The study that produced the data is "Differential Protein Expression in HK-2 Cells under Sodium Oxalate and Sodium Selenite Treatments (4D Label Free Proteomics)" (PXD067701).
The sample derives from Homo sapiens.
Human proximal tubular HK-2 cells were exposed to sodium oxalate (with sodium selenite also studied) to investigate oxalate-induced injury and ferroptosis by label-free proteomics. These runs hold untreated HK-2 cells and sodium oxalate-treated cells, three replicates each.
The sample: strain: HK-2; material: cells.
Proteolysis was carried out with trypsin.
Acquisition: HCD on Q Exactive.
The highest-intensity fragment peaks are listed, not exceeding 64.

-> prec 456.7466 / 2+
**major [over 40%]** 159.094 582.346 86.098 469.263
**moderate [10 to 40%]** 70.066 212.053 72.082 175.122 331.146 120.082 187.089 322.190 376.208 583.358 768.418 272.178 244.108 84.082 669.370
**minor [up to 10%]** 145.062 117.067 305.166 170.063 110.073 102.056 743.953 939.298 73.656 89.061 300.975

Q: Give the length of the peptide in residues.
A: The peptide has 7 residues.

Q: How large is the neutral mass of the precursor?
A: First m/z − 1.00728, then × 2: 911.479 Da.

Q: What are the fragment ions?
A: Imm-L/I (86.098); a2 (117.067); Imm-F (120.082); b2 (145.062); Imm-W (159.094); y1 (175.122); y2-NH3 (305.166); y2 (322.190); b3 (331.146); y5-NH3++ (376.208); y3 (469.263); y4 (582.346); y5 (768.418)

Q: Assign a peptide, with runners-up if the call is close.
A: SGWLFFR, fairly high, 95%

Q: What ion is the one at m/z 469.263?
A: That peak, m/z 469.263, is y3: the last 3 residues (FFR), charge 1+.